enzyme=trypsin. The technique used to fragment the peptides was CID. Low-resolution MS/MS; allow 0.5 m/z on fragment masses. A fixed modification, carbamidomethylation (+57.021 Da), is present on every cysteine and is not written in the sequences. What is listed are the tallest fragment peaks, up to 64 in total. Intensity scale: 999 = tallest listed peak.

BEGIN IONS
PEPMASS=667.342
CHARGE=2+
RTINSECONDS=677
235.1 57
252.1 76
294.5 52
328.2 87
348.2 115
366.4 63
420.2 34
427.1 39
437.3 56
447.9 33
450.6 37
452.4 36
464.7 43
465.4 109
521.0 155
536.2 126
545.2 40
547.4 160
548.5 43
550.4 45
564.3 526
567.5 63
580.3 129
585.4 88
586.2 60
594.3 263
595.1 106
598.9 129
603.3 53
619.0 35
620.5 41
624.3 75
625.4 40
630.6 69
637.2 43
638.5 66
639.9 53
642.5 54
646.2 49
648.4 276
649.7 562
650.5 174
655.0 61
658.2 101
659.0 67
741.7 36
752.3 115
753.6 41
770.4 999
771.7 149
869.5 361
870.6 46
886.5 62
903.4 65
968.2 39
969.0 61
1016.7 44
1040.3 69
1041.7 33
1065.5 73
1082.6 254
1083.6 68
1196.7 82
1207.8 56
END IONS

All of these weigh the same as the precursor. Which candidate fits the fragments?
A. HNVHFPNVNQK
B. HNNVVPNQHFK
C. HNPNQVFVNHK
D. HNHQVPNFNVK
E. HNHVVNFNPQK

It is B, HNNVVPNQHFK.

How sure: 99%
Interpreted peaks: 235.1 (b2-17), 252.1 (b2), 348.2 (b3-18), 437.3 (a4), 521.0 (b9^2+), 564.3 (b5), 585.4 (b10-18^2+), 594.3 (b10^2+), 598.9 (y10^2+), 658.2 (prec-18^2+), 752.3 (y6-18), 770.4 (y6), 869.5 (y7), 870.6 (y7 13C), 903.4 (b8), 1065.5 (y9-17), 1082.6 (y9), 1083.6 (y9 13C), 1196.7 (y10)